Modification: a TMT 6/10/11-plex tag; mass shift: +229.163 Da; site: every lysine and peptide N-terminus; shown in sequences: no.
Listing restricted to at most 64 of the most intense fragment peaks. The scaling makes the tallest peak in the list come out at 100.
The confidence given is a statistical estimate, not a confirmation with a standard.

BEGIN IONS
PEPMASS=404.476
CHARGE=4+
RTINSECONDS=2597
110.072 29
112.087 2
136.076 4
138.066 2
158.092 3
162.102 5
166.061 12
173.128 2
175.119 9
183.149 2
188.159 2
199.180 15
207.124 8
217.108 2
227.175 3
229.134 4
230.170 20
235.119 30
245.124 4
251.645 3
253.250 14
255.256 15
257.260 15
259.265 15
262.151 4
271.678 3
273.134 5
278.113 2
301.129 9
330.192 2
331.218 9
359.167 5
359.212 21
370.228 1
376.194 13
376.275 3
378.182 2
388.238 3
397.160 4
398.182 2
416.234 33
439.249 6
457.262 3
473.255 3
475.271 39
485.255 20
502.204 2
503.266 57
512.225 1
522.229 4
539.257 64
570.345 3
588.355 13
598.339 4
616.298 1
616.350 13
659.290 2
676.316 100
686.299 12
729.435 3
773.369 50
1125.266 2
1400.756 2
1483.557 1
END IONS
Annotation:
- y1 +R, 175.119
- y2 +S, 262.151
- y3 +N, 376.194
- y4 +Y, 539.257
- y5 +H, 676.316
- y6 +P, 773.369
- b1 +E, 359.212
- b2 +G, 416.234
- b3 +S, 503.266
- b4 +L, 616.350
- b5 +L, 729.435
- y1-NH3, 158.092
- y2-NH3, 245.124
- y3-NH3, 359.167
- y4-NH3, 522.229
- y5-NH3, 659.290
- y6-H2O^2, 378.182
- b3-H2O, 485.255
- b4-H2O, 598.339
- a1, 331.218
- a2, 388.238
- a3, 475.271
- a4, 588.355
- int. LL-CO, 199.180
- int. PH-CO, 207.124
- int. LL, 227.175
- int. PH, 235.119
- int. HY-CO, 273.134
- int. YN, 278.113
- int. HY, 301.129
- int. PHY, 398.182
- int. HYNS, 502.204
- int. PHYN, 512.225
- H immonium, 110.072
- R-NH3 immonium, 112.087
- Y immonium, 136.076
- tag ion, 230.170
Proposed peptide: EGSLLLPHYNSR
Est. probability: 0.50
Next best: EGSILLPHYNSR [0.50]
Leucine and isoleucine cannot be told apart here.
Neutral mass: 1613.875 Da

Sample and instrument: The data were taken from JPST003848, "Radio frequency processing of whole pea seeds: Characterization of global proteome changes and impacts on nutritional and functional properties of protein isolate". Organism of origin: Lathyrus oleraceus subsp. oleraceus. Conditions of this sample: material: seed protein isolate. The protein sample was treated with trypsin for digestion. The instrument was Q Exactive.